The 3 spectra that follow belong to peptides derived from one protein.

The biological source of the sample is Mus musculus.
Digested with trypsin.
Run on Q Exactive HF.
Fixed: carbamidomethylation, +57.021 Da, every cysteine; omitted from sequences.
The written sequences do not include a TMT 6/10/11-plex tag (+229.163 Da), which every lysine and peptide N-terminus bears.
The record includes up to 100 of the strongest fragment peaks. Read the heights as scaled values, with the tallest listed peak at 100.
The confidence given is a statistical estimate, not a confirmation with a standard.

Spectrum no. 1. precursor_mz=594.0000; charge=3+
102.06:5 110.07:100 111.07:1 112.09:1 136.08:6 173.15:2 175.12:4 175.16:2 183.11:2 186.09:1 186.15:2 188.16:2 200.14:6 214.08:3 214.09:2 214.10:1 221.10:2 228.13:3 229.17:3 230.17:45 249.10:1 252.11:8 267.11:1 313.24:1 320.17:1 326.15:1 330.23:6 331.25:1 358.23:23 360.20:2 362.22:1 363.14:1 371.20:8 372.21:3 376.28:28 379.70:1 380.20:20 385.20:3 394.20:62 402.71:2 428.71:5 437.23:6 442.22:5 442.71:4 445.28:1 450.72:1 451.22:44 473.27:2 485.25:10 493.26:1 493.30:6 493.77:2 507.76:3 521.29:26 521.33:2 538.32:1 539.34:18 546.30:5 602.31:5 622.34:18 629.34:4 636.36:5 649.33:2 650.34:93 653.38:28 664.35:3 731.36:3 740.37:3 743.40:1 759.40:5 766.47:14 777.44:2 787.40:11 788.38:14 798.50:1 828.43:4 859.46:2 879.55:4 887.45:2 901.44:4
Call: QYEHNIINYK, probability 99%
Marked peaks: 110.07 -> immonium H, 650.34 -> b(3), 394.20 -> b(4)++, 230.17 -> intact tag, 451.22 -> b(5)++, 653.38 -> y(3), 376.28 -> y(1), 521.29 -> b(2), 358.23 -> b(1), 539.34 -> y(2), 622.34 -> a(3), 766.47 -> y(4), 787.40 -> b(4), 252.11 -> int HN, 136.08 -> immonium Y, 493.30 -> a(2), 200.14 -> int NI-CO, 330.23 -> a(1), 102.06 -> immonium E, 759.40 -> a(4), 636.36 -> y(3)-NH3, 442.22 -> b(5)-H2O++, 901.44 -> b(5), 879.55 -> y(5), 442.71 -> b(5)-NH3++, 507.76 -> b(6)++, 385.20 -> b(4)-H2O++, 228.13 -> int NI, 521.33 -> y(2)-H2O, 249.10 -> int EH-H2O, 267.11 -> int EH
Likely interfering peptide: GWEEGVAQM(ox)SVGQR, 3+, precursor 593.63. Ions: 175.12 -> y(1), 360.20 -> y(3), 473.27 -> b(2), 546.30 -> y(5), 602.31 -> b(3), 731.36 -> b(4), 788.38 -> b(5), 887.45 -> b(6)

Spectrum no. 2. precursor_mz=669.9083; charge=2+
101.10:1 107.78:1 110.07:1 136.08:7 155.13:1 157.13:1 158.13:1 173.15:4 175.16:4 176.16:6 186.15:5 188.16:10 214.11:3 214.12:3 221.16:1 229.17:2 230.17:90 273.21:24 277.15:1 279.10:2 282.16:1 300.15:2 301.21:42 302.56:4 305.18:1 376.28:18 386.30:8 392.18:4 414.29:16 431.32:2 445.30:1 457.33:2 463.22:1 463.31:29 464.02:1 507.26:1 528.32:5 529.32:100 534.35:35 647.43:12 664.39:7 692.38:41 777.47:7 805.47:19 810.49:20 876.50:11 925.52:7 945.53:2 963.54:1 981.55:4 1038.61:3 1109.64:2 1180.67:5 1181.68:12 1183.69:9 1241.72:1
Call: ALDYIASK, probability 99%
Marked peaks: 529.32 -> b(3), 230.17 -> intact tag, 301.21 -> b(1), 692.38 -> b(4), 534.35 -> y(3), 463.31 -> y(2), 273.21 -> a(1), 810.49 -> y(5), 805.47 -> b(5), 376.28 -> y(1), 414.29 -> b(2), 647.43 -> y(4), 876.50 -> b(6), 386.30 -> a(2), 777.47 -> a(5), 136.08 -> immonium Y, 664.39 -> a(4), 925.52 -> y(6), 392.18 -> int LDY, 1038.61 -> y(7), 279.10 -> int DY, 945.53 -> b(7)-H2O, 963.54 -> b(7), 463.22 -> int DYIA, 445.30 -> y(2)-H2O, 277.15 -> int YI

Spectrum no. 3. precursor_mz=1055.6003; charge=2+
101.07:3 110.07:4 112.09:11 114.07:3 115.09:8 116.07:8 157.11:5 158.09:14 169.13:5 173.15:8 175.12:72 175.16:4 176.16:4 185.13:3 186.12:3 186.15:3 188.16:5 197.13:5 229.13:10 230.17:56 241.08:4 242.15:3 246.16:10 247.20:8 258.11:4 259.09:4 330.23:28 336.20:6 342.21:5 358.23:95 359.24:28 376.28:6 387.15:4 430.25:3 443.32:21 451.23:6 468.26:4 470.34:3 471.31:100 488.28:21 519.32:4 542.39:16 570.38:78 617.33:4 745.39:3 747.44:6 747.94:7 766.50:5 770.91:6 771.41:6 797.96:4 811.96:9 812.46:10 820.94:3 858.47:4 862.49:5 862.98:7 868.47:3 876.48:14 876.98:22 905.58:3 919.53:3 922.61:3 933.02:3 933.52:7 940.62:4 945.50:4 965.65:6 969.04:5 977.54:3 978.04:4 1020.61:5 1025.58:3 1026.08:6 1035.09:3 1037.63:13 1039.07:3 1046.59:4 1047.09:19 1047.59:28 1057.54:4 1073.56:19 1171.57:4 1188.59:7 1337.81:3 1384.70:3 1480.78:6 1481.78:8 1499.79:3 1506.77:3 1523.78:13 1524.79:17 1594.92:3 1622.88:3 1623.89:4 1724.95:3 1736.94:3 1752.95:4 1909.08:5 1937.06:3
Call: QLVPVRDQSLQEELAR, probability 99%
Marked peaks: 471.31 -> b(2), 358.23 -> b(1), 570.38 -> b(3), 175.12 -> y(1), 230.17 -> intact tag, 359.24 -> y(3), 330.23 -> a(1), 1047.59 -> parent-NH3++ 13C, 876.98 -> y(15)++, 443.32 -> a(2), 488.28 -> y(4), 1073.56 -> y(9), 1047.09 -> parent-NH3++, 1524.79 -> y(13)-NH3 13C, 542.39 -> a(3), 158.09 -> y(1)-NH3, 876.48 -> b(13)++, 1523.78 -> y(13)-NH3, 1037.63 -> b(7), 112.09 -> immonium R-NH3, 246.16 -> y(2), 812.46 -> b(12)++ 13C, 229.13 -> y(2)-NH3, 811.96 -> b(12)++, 1188.59 -> y(10), 747.94 -> b(11)++ 13C, 933.52 -> b(14)++ 13C, 747.44 -> b(11)++, 771.41 -> y(13)++ 13C, 770.91 -> y(13)++, 169.13 -> int VP-CO, 766.50 -> b(5), 342.21 -> y(3)-NH3, 1020.61 -> b(7)-NH3, 197.13 -> int VP, 157.11 -> y(1)-H2O, 945.50 -> y(8), 858.47 -> y(7), 387.15 -> int QEE, 241.08 -> int EE-H2O, 259.09 -> int EE, 1752.95 -> y(15), 617.33 -> y(5), 468.26 -> int PVRD, 1171.57 -> y(10)-NH3, 258.11 -> int QE, 1046.59 -> parent-H2O++, 933.02 -> b(14)++, 922.61 -> b(6), 745.39 -> y(6), 868.47 -> y(15)-NH3++, 185.13 -> int LA, 242.15 -> int LQ, 101.07 -> immonium Q, 905.58 -> b(6)-NH3

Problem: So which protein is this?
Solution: Alpha-actinin-2 (Actn2, Q9JI91).

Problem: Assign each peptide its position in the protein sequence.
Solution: ALDYIASK (103-110), QLVPVRDQSLQEELAR (616-631), QYEHNIINYK (680-689).

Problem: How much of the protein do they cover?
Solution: 4% coverage, from 34 of 894 residues.